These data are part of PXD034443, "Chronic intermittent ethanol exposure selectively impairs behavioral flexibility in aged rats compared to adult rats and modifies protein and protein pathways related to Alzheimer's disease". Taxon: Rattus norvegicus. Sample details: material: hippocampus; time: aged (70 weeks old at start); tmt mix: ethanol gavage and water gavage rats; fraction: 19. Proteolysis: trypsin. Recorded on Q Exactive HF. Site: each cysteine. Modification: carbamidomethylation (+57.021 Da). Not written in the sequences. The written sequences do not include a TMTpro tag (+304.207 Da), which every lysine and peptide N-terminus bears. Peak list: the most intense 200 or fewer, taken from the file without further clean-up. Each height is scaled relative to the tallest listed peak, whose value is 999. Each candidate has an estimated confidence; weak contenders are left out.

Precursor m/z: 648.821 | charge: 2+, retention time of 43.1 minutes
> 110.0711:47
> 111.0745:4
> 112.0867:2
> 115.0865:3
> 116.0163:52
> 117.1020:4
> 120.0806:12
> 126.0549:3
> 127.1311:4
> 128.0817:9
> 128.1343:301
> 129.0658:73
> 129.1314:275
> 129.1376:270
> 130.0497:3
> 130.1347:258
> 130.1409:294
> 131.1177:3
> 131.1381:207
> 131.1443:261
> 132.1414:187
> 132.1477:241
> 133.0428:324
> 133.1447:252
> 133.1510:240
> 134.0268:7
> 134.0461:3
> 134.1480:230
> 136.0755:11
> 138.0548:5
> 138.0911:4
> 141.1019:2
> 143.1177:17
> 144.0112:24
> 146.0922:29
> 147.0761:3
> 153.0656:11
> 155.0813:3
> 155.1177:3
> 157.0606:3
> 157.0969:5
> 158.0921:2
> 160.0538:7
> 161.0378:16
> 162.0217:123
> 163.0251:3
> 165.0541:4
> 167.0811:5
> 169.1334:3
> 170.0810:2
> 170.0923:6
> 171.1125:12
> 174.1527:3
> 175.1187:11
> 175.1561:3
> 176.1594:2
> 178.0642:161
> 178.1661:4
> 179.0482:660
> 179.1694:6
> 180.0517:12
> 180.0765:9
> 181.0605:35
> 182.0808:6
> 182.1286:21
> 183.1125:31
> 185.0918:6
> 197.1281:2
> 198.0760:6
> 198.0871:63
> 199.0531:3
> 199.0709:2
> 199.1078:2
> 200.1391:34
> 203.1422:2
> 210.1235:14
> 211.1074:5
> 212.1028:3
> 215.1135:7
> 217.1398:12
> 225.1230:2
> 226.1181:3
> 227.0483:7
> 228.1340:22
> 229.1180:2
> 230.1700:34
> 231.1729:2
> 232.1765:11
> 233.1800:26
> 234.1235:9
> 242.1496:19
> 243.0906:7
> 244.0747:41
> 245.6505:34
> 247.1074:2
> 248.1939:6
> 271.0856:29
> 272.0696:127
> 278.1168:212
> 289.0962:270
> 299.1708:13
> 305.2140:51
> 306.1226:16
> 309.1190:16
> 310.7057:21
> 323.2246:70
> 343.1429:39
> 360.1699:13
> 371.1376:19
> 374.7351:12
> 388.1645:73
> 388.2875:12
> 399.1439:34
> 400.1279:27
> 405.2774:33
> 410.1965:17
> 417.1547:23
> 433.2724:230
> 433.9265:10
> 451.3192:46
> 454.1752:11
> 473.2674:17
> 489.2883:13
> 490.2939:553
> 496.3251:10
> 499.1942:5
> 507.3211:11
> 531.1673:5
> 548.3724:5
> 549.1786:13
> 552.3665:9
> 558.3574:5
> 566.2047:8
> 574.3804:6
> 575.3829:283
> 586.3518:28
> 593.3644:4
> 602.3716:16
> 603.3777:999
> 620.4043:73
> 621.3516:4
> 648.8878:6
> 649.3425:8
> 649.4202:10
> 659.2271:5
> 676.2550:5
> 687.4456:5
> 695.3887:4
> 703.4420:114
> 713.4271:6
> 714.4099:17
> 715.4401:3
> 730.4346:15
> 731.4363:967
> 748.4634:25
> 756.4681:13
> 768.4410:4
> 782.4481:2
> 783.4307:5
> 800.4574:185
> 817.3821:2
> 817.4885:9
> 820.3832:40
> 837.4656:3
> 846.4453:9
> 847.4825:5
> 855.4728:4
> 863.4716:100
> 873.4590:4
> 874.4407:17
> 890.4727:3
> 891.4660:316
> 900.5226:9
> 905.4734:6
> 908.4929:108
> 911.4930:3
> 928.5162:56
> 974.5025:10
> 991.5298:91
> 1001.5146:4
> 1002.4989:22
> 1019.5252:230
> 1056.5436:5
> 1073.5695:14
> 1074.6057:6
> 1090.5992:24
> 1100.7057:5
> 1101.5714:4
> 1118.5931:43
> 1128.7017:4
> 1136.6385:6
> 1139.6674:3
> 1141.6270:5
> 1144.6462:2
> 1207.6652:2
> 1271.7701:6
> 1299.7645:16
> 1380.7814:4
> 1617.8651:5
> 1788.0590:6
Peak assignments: 127.1311 tag reporter; 128.1343 tag reporter; 129.1314 tag reporter; 129.1376 tag reporter; 130.1347 tag reporter; 130.1409 tag reporter; 131.1381 tag reporter; 131.1443 tag reporter; 132.1414 tag reporter; 132.1477 tag reporter; 133.0428 immonium C(cam); 133.1447 tag reporter; 133.1510 tag reporter; 134.1480 tag reporter; 143.1177 int(GL-CO); 161.0378 y1-H2O; 171.1125 int(GL); 179.0482 y1; 180.0517 y1 iso1; 200.1391 int(QV-CO); 228.1340 int(QV); 242.1496 int(LQ); 278.1168 y2; 289.0962 int(QC); 299.1708 int(GLQ); 305.2140 whole tag; 388.1645 y3-H2O; 405.2774 a1; 417.1547 int(QCQ); 433.2724 b1; 473.2674 b2-NH3; 490.2939 b2; 549.1786 y4-NH3; 566.2047 y4; 575.3829 a3; 586.3518 b3-NH3; 603.3777 b3; 703.4420 a4; 713.4271 b4-H2O; 714.4099 b4-NH3; 731.4363 b4; 863.4716 a5; 873.4590 b5-H2O; 874.4407 b5-NH3; 891.4660 b5; 991.5298 a6; 1001.5146 b6-H2O; 1002.4989 b6-NH3; 1019.5252 b6; 1090.5992 a7; 1101.5714 b7-NH3; 1118.5931 b7
Match: QGLQCQVC
Confidence in the match: secure
Theoretical neutral mass: 1295.6287 Da | Cleavages seen: 7 of 7 | Protein match: Protein kinase C gamma type (Prkcg, P63319) | Location: 62-69 | Species: Rattus norvegicus | Measured neutral mass: 1295.627 Da | Peptide ends: one end was not made by the enzyme | Order taken from the database: none